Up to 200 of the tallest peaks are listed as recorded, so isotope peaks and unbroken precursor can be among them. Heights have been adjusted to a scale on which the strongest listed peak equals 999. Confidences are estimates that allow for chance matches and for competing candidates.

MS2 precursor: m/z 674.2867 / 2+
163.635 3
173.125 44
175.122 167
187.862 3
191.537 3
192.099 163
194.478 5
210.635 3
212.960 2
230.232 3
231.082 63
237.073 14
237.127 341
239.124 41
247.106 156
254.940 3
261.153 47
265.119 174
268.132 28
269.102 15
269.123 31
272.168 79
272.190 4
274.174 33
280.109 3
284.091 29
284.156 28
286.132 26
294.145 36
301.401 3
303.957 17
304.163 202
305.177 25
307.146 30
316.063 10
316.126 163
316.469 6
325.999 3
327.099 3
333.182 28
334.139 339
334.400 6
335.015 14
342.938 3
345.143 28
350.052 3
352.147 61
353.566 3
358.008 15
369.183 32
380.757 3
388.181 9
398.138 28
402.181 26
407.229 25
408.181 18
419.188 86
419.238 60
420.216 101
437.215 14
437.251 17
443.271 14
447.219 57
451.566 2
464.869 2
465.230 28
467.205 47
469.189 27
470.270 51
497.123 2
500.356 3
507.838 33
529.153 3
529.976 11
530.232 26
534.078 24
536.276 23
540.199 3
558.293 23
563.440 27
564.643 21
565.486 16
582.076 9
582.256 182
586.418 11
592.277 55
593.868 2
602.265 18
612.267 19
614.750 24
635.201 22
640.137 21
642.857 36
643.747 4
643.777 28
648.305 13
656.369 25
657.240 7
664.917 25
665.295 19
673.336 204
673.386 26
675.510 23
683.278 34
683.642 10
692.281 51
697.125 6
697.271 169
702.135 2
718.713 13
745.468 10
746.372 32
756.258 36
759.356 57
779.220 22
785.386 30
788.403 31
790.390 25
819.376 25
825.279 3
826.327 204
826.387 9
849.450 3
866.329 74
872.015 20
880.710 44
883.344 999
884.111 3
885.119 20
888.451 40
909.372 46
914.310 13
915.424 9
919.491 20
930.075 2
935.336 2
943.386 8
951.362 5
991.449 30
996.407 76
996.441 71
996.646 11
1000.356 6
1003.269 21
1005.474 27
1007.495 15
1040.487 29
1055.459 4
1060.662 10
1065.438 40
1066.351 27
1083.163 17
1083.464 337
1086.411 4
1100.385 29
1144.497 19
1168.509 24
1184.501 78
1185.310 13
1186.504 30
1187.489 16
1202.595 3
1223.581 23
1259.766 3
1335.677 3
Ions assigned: 175.12 [y1], 237.13 [a2], 247.11 [b2-H2O], 265.12 [b2], 304.16 [y2], 334.14 [b3-H2O], 352.15 [b3], 419.19 [y3], 447.22 [b4-H2O], 465.23 [b4], 582.26 [y4], 665.30 [precursor-H2O^2], 697.27 [y5], 826.33 [y6], 866.33 [y7-NH3], 883.34 [y7], 996.44 [y8], 1065.44 [y9-H2O], 1083.46 [y9], 1184.50 [y10]
Proposed peptide: YTSIGEDYDER, probability 0.99
Modified residues: none; Calculated mass: 1346.5626 Da; Backbone bonds with an ion: 10 of 10; Measured neutral mass: 1346.559 Da

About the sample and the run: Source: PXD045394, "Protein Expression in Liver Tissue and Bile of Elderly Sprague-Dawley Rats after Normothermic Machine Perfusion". The sample material stems from Rattus norvegicus. Recorded for this sample: strain: Sprague-Dawley; material: liver tissue. The proteins had been digested by trypsin. The data come from impact II.